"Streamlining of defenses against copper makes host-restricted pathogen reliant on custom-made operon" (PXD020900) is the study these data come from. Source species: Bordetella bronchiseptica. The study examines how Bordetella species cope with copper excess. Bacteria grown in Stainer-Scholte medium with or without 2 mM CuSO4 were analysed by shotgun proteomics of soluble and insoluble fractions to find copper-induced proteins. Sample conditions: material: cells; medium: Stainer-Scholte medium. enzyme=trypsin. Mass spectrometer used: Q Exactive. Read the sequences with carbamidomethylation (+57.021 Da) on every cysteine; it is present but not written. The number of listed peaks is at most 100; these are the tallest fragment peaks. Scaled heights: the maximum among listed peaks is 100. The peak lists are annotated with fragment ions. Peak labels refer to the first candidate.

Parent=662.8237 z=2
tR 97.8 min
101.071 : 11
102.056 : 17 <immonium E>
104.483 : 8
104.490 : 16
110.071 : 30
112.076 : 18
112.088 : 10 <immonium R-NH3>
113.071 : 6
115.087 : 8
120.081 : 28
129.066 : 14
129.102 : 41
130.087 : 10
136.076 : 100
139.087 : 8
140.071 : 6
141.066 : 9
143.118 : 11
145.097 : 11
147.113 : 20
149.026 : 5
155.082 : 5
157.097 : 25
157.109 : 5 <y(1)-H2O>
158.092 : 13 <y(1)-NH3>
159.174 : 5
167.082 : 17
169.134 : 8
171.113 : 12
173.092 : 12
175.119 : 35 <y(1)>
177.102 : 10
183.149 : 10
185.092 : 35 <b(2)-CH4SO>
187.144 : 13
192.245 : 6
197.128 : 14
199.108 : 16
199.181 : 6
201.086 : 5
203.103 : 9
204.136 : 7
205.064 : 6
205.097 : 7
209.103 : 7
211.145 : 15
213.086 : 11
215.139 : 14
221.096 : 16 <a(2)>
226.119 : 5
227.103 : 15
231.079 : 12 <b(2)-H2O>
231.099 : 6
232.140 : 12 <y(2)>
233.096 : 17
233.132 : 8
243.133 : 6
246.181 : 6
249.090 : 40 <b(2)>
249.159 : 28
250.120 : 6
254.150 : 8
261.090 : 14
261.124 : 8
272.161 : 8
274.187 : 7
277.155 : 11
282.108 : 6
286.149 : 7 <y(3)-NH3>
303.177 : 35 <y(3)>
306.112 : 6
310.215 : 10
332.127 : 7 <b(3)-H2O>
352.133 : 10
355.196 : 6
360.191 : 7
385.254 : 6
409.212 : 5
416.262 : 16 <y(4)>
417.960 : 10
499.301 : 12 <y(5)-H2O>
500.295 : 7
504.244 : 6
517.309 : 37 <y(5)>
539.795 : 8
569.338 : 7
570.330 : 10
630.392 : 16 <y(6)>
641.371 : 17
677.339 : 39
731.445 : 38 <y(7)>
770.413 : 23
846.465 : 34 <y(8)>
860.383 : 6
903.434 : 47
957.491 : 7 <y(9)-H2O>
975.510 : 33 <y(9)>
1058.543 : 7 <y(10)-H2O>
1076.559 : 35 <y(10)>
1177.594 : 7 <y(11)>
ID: M(+15.99)TTEDTLTIAGR
Conf.: near certain, 99%
Modifications: oxidation on M1
Share of listed intensity explained: 33%
Species: Bordetella bronchiseptica
Precursor neutral mass: 1323.633 Da